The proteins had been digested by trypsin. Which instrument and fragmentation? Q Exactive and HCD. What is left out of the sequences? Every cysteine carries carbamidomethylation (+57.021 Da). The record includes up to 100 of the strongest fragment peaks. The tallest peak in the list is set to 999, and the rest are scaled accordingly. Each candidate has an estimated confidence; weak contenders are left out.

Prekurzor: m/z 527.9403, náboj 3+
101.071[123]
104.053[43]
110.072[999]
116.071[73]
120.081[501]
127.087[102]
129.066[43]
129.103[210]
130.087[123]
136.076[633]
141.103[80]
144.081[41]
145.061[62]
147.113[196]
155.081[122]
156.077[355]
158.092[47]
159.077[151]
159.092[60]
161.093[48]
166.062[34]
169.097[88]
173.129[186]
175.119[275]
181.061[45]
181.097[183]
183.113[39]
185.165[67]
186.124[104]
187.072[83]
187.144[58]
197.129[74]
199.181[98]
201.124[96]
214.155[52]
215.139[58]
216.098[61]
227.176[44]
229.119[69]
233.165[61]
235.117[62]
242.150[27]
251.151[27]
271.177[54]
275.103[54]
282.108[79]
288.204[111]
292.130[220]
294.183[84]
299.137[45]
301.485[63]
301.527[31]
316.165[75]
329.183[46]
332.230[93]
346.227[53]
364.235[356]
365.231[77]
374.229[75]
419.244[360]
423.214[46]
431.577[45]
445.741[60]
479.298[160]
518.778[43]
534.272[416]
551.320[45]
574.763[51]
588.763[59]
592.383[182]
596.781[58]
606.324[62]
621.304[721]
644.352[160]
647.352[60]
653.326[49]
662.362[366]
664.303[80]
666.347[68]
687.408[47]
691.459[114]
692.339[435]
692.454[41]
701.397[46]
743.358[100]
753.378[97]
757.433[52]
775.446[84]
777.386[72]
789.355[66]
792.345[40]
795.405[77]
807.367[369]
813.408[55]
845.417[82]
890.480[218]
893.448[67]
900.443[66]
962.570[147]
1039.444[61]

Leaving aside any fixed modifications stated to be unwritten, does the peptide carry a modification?
None to report.

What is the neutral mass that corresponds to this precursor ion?
The m/z less the proton mass (1.00728), all multiplied by 3, is 1580.799 Da.

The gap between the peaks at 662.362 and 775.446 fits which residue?
Observed difference: 113.084. Matching residue: leucine or isoleucine (L/I). Residue mass: 113.084.

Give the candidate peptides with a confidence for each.
ILHPGGSLDASDMLR [99%]

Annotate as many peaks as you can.
110.072 (immonium H), 621.304 (y5), 692.339 (y6), 534.272 (y4), 807.367 (y7), 662.362 (b7), 419.244 (y3), 364.235 (b3), 175.119 (y1), 890.480 (b9), 173.129 (int. SL-CO), 644.352 (b7-H2O), 159.077 (int. AS), 155.081 (int. PG), 288.204 (y2), 127.087 (int. PG-CO), 199.181 (a2), 201.124 (int. SL), 775.446 (b8), 187.072 (int. DA), 229.119 (int. LD), 789.355 (y7-H2O), 145.061 (int. GS), 445.741 (b9 2+), 271.177 (y2-NH3), 346.227 (b3-H2O), 757.433 (b8-H2O), 158.092 (y1-NH3), 299.137 (int. PGGS), 227.176 (b2), 104.053 (immonium M), 183.113 (int. SL-H2O), 251.151 (int. LH)

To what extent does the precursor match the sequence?
We calculate m/z 527.9400, so the error is +0.6 ppm.

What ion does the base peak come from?
The ion immonium H accounts for m/z 110.072: the immonium ion of histidine.

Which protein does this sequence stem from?
Thimet oligopeptidase (THOP1, A0A8V1A9D7, Gallus gallus), residues 643 to 657.